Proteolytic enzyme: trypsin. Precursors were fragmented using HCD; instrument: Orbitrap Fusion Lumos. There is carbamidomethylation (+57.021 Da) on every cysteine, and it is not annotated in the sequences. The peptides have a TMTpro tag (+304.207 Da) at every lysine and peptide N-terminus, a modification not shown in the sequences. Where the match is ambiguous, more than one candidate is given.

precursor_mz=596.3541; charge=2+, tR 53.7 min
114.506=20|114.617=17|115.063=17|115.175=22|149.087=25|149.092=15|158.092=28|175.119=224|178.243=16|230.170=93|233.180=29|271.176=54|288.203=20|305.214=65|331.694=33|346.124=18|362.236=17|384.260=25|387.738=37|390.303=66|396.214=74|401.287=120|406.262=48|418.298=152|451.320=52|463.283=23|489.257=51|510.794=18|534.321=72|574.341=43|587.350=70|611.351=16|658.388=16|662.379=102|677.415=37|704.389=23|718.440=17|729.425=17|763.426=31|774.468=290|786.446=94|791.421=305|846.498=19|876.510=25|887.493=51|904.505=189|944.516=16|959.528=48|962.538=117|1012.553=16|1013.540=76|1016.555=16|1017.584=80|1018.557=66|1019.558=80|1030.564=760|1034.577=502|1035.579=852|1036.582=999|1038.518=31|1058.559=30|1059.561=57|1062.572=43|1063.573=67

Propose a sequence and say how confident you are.
TGAQELLR (prob. 99%)

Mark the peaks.
y1-NH3 at 158.09, y1 at 175.12, y2-NH3 at 271.18, y2 at 288.20, cleaved tag at 305.21, y3-NH3 at 384.26, y3 at 401.29, b1 at 406.26, b2 at 463.28, b3 at 534.32, parent-H2O 2+ at 587.35, y5 at 658.39, b4 at 662.38, y6 at 729.43, a5 at 763.43, y7 at 786.45, b5 at 791.42, a6 at 876.51, b6 at 904.51, b7 at 1017.58